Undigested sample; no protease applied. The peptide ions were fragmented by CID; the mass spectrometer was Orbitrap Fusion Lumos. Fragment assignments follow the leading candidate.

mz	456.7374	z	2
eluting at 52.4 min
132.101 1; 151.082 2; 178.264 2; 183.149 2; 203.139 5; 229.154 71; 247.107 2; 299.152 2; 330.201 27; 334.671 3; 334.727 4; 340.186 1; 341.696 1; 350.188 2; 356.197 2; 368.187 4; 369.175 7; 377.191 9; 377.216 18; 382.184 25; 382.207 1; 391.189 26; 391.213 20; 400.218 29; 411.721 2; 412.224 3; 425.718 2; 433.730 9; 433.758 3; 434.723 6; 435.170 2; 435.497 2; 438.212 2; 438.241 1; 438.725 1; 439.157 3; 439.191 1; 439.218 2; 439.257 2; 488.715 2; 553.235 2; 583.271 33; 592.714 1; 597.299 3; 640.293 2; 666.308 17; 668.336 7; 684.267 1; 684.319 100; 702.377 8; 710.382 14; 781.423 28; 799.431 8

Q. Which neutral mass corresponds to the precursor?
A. 911.460 Da, from (m/z − 1.00728) × 2.

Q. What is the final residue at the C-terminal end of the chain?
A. It is leucine or isoleucine (L/I).

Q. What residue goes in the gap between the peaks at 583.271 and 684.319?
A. Difference 101.048, in line with threonine (T) (residue mass 101.048).

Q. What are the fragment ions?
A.
132.101,y1
183.149,a2
229.154,y2
330.201,y3
340.186,b3
583.271,b6
666.308,b7-H2O
684.319,b7

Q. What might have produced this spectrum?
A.
1) LPEGGETPL (90%)
2) LPEGGETPI (10%)

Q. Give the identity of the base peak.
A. m/z 684.319 is b7: the first 7 residues (LPEGGET), charge 1+.

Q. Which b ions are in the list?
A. b3, b6 and b7.